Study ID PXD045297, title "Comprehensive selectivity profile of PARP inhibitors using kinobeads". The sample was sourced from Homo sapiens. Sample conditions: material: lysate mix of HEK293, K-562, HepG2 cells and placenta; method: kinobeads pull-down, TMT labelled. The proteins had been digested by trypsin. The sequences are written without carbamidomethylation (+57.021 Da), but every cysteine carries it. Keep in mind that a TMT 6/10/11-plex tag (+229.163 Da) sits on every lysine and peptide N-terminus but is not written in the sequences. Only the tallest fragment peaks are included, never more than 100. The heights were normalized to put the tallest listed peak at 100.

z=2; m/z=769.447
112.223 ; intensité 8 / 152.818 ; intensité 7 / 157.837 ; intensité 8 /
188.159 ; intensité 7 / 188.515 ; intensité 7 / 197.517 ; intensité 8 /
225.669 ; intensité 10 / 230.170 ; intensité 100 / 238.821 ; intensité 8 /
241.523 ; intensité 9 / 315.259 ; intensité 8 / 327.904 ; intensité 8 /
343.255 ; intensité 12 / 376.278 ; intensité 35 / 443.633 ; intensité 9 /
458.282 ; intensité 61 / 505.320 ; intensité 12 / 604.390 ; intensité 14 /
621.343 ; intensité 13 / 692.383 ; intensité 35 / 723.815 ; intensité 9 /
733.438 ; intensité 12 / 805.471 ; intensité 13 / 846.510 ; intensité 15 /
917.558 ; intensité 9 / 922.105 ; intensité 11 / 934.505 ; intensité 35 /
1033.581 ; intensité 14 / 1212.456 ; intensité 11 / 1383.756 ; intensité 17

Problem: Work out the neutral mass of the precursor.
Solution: Take the m/z, subtract 1.00728, multiply what remains by 2, and you get 1536.879 Da.

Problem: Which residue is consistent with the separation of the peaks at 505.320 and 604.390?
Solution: The gap equals 99.070 and corresponds to valine (V), which has a residue mass of 99.068.

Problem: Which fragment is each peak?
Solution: [(230.170, "tag ion"), (458.282, "b2"), (934.505, "b6"), (376.278, "y1"), (692.383, "b4"), (846.510, "y5"), (604.390, "y3"), (1033.581, "b7"), (621.343, "b3"), (805.471, "b5"), (733.438, "y4"), (505.320, "y2"), (343.255, "b1"), (917.558, "y6"), (315.259, "a1")]

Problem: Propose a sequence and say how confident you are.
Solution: {"LDYALEVEK": "99%"}

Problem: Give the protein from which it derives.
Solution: ATP-citrate synthase (ACLY, P53396), residues 1004 to 1012.

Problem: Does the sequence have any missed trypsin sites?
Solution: It has none.

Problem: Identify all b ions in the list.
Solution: b1, b2, b3, b4, b5, b6 and b7.

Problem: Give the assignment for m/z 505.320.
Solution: You are looking at y2 at m/z 505.320, which corresponds to the last 2 residues (EK), charge 1+.